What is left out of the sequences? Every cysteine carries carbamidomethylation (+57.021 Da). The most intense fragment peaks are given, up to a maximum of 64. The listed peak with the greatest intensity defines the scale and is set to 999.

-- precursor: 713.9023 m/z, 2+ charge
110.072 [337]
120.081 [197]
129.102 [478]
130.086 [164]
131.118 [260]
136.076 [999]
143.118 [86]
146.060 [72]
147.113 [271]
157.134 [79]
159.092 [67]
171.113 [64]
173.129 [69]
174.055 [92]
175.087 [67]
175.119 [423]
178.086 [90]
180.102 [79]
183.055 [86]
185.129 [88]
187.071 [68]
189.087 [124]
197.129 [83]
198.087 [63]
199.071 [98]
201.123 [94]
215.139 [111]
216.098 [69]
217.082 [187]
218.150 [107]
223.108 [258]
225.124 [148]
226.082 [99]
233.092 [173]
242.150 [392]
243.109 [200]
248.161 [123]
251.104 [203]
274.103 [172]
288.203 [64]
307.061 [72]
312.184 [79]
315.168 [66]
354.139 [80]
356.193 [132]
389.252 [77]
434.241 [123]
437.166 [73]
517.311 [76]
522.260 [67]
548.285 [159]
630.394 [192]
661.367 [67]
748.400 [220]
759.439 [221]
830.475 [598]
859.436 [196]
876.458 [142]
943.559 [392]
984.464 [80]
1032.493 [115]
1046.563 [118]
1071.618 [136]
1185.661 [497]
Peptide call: LQNQLAELQTIR 99%
PTMs: none; Chemical formula: C61H107N19O20; Monoisotopic mass: 1425.7940 Da; Mass error: -2.8 ppm; Explained intensity: 31%; Bond coverage: 10 of 11; Protein: MICOS complex subunit MIC60 (LOC118270324, A0A9R0D698); Taxon: Spodoptera frugiperda; Measured neutral mass: 1425.790 Da; Peptide ends: one end was not made by the enzyme
Fragment ions:
- 175.119: y1
- 225.124: b2-NH3
- 242.150: b2
- 288.203: y2
- 356.193: b3
- 389.252: y3
- 517.311: y4
- 630.394: y5
- 759.439: y6
- 830.475: y7
- 943.559: y8
- 1071.618: y9
- 1185.661: y10

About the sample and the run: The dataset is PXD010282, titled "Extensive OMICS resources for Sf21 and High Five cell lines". Species in the dataset: Spodoptera frugiperda and Trichoplusia ni. Conditions of this sample: strain: Sf21; material: cells; extract: tryptic peptides, high pH reversed-phase prefractionated; method: MaxQuant Andromeda peak list, HCD FTMS. Proteolytic enzyme: trypsin. Charge deconvolution was applied to those fragments whose charge was readable.